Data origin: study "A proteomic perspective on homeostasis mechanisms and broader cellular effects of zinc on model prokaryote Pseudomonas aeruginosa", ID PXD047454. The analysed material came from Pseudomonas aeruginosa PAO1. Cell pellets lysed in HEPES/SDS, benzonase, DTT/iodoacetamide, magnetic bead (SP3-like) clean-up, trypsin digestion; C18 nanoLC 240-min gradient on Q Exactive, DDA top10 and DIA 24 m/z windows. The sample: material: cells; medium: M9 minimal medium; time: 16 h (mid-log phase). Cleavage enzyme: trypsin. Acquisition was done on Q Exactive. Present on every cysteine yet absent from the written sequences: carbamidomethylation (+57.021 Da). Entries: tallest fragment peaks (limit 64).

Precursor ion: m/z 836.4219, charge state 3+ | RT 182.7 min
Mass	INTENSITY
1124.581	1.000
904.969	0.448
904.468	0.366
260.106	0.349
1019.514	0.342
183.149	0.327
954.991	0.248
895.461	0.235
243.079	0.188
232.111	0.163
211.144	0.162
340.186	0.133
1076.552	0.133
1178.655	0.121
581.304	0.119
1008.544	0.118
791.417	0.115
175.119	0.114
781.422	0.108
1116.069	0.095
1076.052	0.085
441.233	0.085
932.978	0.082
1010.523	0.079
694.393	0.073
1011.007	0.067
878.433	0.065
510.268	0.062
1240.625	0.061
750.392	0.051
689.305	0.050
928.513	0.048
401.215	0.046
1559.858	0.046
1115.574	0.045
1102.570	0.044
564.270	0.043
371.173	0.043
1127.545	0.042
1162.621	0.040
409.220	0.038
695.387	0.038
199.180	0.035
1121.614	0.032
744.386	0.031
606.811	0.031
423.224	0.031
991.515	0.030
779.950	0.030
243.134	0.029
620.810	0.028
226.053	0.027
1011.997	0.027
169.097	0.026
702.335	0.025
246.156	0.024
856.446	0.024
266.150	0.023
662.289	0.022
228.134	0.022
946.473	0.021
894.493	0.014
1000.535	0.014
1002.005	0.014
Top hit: VCPIETPEGPNIGLINSLATYAR with a sodium ion in place of a proton (+21.982 Da); the site is not settled (90%)
Source protein: DNA-directed RNA polymerase subunit beta (rpoB, Q51561)
Peak identities:
175.119	y1
183.149	internal PI-28
211.144	internal PI
228.134	internal NI
232.111	a2
243.134	internal IE
246.156	y2
260.106	b2
340.186	internal PIE
371.173	internal CPI
409.220	y3
441.233	internal PIET
510.268	y4
581.304	y5
694.393	y6
781.422	y7
878.433	y8-17
895.461	y8
904.468	y17^2+
904.969	y17^2+ isotope
946.473	y18-17^2+
954.991	y18^2+
991.515	y9-17
1008.544	y9
1011.007	y19-17^2+
1019.514	y19^2+
1076.052	y20^2+
1076.552	y20^2+ isotope
1115.574	y21-18^2+
1116.069	y21-17^2+
1124.581	y21^2+
1178.655	y11
1559.858	y15